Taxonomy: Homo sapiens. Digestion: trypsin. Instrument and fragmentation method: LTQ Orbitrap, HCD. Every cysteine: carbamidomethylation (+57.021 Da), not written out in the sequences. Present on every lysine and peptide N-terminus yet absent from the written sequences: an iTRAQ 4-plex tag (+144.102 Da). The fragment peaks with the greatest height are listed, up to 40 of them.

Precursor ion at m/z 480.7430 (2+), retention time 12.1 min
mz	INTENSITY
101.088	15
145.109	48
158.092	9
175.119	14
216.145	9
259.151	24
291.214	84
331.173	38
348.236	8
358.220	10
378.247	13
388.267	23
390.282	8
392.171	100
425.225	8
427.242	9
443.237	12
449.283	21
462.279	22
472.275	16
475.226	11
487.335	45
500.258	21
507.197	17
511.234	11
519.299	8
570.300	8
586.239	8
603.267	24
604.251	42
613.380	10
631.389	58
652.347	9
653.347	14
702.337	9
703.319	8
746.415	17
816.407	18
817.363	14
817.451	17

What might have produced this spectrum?
NVPNCGR
Certainty: 0.95

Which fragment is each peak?
mz,ion
145.109,tag ion
158.092,y1-NH3
175.119,y1
259.151,b1
358.220,b2
392.171,y3
586.239,y5-NH3
603.267,y5
702.337,y6

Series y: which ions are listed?
y1, y3, y5 and y6.